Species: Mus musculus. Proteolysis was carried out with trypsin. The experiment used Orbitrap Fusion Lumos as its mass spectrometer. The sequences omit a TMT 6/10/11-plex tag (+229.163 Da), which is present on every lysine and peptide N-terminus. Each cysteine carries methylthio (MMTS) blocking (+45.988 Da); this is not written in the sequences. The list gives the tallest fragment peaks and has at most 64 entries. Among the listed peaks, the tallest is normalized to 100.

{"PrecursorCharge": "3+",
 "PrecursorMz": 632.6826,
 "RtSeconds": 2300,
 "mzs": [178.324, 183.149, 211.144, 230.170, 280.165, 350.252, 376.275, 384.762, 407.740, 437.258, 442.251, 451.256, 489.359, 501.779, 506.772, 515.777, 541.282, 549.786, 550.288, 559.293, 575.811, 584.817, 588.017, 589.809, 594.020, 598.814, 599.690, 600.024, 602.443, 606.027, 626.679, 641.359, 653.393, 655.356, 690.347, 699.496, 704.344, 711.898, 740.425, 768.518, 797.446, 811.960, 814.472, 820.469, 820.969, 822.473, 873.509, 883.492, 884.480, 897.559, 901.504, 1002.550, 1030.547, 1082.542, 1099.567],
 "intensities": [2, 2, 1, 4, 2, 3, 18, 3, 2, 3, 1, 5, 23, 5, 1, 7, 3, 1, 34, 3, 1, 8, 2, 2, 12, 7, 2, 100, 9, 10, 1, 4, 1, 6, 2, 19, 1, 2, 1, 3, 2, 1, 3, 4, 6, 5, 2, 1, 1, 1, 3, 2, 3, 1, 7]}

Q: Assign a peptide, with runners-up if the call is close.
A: RVAGGSGSES[Phospho]PLLK (high)

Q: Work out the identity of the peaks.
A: prec-H3PO4^3 at 600.024, b10-H3PO4^2 at 550.288, y2 at 489.359, y4 at 699.496, y1 at 376.275, y3 at 602.443, b11-H3PO4^2 at 598.814, b10-H3PO4 at 1099.567, b9^2 at 515.777, b12-H3PO4^2 at 655.356, b8^2 at 451.256, whole tag at 230.170, y4^2 at 350.252, b8 at 901.504, y5-H3PO4^2 at 384.762, y5-H3PO4 at 768.518, b9 at 1030.547, b7 at 814.472, a9 at 1002.550, a8 at 873.509, b13-H3PO4^2 at 711.898, b7-NH3 at 797.446, int. PL-CO at 183.149, b7^2 at 407.740, y6-H3PO4 at 897.559, int. PL at 211.144, prec-H2O^3 at 626.679, b8-NH3 at 884.480, b12^2 at 704.344, b8-H2O at 883.492, b9-H2O^2 at 506.772, b5-NH3 at 653.393, b8-H2O^2 at 442.251, b6-NH3 at 740.425